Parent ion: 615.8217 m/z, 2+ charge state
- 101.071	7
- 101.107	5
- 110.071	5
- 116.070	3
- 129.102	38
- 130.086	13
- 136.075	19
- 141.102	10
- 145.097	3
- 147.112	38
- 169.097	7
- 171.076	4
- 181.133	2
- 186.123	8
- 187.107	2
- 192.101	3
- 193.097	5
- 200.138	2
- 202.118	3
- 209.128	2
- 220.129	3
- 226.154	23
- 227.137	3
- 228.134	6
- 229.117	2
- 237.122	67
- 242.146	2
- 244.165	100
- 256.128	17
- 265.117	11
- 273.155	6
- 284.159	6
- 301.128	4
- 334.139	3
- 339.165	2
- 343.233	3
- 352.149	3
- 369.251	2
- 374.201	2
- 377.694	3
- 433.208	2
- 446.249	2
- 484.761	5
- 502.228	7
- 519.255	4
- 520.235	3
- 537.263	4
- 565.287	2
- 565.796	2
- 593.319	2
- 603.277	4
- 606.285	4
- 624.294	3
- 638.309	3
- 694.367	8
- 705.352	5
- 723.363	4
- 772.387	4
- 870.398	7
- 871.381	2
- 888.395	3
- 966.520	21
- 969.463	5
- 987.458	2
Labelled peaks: 147.112 y1 +K, 244.165 y2 +P, 343.233 y3 +V, 593.319 y5 +YS, 694.367 y6 +T, 966.520 y8 +SK(cam), 565.287 y9²⁺ +Y, 265.117 b2 +TY, 352.149 b3 +S, 537.263 b4 +K(cam), 638.309 b5 +T, 888.395 b7 +YS, 987.458 b8 +V, 129.102 y1-H2O, 130.086 y1-NH3, 226.154 y2-H2O, 227.137 y2-NH3, 334.139 b3-H2O, 519.255 b4-H2O, 520.235 b4-NH3, 870.398 b7-H2O, 871.381 b7-NH3, 969.463 b8-H2O, 237.122 a2, 169.097 SV-H2O internal, 187.107 SV internal, 273.155 SK(cam) internal, 284.159 SVP internal, 374.201 SK(cam)T internal, 101.107 immonium K, 136.075 immonium Y
Shortlist:
1. TYSK(cam)TYSVPK | 0.90
Calculated mass: 1229.6292 Da; Share of listed intensity explained: 75%; Order not fixed by the main ion series: Y6-S7

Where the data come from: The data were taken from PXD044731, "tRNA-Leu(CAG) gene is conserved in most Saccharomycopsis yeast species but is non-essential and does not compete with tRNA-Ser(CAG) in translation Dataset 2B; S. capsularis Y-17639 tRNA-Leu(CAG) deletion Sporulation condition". The sample originates from Saccharomycopsis capsularis. Sample conditions: strain: NRRL Y-17639; genotype: tRNA-Leu(CAG) deletion; material: cells; treatment: sporulation condition; medium: YM agar; time: 24 days at 25 °C. The protein sample was treated with trypsin for digestion. Instrument used: Q Exactive. Where isotope peaks gave a fragment's charge, it was converted to its singly charged m/z.